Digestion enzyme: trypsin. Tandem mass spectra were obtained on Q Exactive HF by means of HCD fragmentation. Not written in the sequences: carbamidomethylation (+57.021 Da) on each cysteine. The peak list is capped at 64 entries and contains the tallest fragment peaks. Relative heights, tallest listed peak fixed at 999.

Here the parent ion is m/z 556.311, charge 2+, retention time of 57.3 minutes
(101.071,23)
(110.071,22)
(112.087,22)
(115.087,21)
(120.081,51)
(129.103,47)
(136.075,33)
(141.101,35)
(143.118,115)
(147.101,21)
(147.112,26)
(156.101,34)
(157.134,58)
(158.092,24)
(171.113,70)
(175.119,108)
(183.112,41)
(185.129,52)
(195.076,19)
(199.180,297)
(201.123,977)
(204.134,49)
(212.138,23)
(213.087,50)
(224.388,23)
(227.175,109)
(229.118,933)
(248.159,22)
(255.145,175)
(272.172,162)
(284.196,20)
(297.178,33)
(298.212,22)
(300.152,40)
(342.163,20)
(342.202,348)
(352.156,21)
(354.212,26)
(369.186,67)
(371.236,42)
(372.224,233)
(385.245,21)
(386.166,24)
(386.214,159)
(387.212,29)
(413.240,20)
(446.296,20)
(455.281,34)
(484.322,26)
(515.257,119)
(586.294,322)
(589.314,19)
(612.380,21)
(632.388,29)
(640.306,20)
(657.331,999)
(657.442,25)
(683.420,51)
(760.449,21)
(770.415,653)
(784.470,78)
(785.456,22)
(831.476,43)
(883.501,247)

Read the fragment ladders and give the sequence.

The precursor's neutral mass is 1110.607 Da, given m/z 556.311 and charge 2+.

y fragments, read from the C-terminus, starting with one water and one proton (19.018):
y1 175.119: +156.101 = R
y2 272.172: +97.053 = P
y3 386.214: +114.042 = N
y4 515.257: +129.043 = E
y5 586.294: +71.037 = A
y6 657.331: +71.037 = A
y7 770.415: +113.084 = L/I
y8 883.501: +113.086 = L/I
The gap from the last y ion to the whole peptide (MH+) is 228.11, which corresponds to perhaps D + L/I, or E + V (order unknown)

From a start of one proton (1.007), the b ions read from the N-terminal end:
b2 229.118: +228.111 = perhaps D + L/I, or E + V, or M + P (order unknown)
b3 342.202: +113.084 = L/I
b4 455.281: +113.079 = L/I

Combined: [228.111]LLAAENPR. These steps give only the mass of each gap. L stands for leucine or isoleucine, which have the same mass.

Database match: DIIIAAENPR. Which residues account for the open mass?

228.111: DI, 228.111 by calculation
Peptide mass: 1110.603 Da (calculated).

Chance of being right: 0.99
What each peak is: imm. R-NH3 at 112.09, int IA-CO at 157.13, y1-NH3 at 158.09, y1 at 175.12, int IA at 185.13, int II-CO at 199.18, a2 at 201.12, int II at 227.18, b2 at 229.12, y2-NH3 at 255.15, y2 at 272.17, int IIA at 298.21, b3 at 342.20, y3-NH3 at 369.19, int AAEN at 386.17, y3 at 386.21, b4 at 455.28, y4 at 515.26, y5 at 586.29, y6-NH3 at 640.31, y6 at 657.33, y7 at 770.42, y8 at 883.50